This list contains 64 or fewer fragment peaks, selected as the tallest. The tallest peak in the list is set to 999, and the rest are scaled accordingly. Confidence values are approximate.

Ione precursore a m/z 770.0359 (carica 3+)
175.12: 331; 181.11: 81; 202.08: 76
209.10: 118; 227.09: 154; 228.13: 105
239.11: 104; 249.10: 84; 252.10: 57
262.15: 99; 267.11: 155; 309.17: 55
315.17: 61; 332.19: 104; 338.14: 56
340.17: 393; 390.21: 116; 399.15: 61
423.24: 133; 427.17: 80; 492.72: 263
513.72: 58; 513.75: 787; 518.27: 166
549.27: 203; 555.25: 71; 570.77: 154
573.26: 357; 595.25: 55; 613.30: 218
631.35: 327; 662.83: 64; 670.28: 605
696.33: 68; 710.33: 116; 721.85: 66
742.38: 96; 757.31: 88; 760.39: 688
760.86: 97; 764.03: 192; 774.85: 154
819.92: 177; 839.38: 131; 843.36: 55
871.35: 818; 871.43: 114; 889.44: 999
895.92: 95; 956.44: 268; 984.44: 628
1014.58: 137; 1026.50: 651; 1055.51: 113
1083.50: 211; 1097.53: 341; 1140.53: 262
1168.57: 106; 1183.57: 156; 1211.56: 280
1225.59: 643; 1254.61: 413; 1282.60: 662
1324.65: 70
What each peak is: 175.12 is y1 | 390.21 is b3 | 492.72 is y8(2+) | 662.83 is b12(2+) | 710.33 is y12(2+) | 742.38 is b7-18 | 760.39 is b7 | 764.03 is precursor-18(3+) | 774.85 is y13(2+) | 871.43 is b8-18 | 889.44 is b8 | 984.44 is y8 | 1324.65 is b12
Rank 1: FEIVAEAEVAQHFEEGM[+15.9949]VTR 75%; else another sequence or form 25%

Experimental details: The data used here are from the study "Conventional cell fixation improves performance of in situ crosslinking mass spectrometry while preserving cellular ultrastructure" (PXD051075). The study's record names Escherichia coli and Homo sapiens. The sample: strain: A549; material: cells; treatment: 4% formaldehyde fixation + 0.1% Triton X-100 permeabilization; dose: 1 mM labeling reagent; time: 30 min labeling; medium: Ham's F-12K with 10% FBS. Digestion was done with trypsin. Setup: Orbitrap Eclipse, HCD.